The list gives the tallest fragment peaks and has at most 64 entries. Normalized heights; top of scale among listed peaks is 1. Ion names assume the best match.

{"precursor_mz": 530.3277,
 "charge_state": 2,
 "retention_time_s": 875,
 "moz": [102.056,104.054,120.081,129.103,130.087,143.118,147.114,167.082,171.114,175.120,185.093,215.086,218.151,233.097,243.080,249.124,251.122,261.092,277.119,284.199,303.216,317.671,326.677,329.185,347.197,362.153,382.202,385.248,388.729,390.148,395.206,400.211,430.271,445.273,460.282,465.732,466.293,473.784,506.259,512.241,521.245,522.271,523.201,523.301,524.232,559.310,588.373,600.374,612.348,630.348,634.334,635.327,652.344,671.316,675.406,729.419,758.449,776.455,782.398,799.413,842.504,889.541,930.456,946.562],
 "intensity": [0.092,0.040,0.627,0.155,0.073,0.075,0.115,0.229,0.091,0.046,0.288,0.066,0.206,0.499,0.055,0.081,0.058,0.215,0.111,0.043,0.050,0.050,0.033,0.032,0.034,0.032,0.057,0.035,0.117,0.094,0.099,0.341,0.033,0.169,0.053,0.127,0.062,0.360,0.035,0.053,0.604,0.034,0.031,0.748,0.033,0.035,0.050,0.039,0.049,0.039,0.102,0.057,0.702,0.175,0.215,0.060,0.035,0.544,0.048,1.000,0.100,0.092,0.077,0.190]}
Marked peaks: 102.056 [Imm-E]; 129.103 [y1-H2O+]; 130.087 [y1-NH3+]; 143.118 [a2+]; 147.114 [y1+]; 171.114 [b2+]; 218.151 [y2+]; 284.199 [b3+]; 329.185 [y3-H2O+]; 347.197 [y3+]; 385.248 [b4+]; 388.729 [y7++]; 430.271 [ITSK internal]; 445.273 [y8++]; 460.282 [y4+]; 473.784 [y9++]; 588.373 [y5+]; 600.374 [b6+]; 675.406 [y6+]; 758.449 [y7-H2O+]; 776.455 [y7+]; 842.504 [b8+]; 889.541 [y8+]; 946.562 [y9+]
Interpretation: LGITSKIEAK
Certainty: 0.99
Next best: nothing close
Mods: none | Formula: C47H86N12O15 | Intensity explained: 29% | Bond coverage: 9 of 9 | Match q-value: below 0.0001 | Protein: Conserved hypothetical archaeal protein (MMP0059, Q6M158) | Protein positions: 119-128 | Species: Methanococcus maripaludis | Precursor neutral mass: 1058.641 Da | Residues whose order the peaks leave open: none

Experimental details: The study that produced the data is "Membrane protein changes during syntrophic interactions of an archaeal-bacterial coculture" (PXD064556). Organisms in this study: Nitratidesulfovibrio vulgaris str. Hildenborough and Methanococcus maripaludis S2. Sample details: material: whole cells; medium: CCMA medium, anaerobic, 37 °C; time: stationary phase. Proteolysis was carried out with trypsin. MS2 spectra: HCD, acquired on Orbitrap Exploris 480.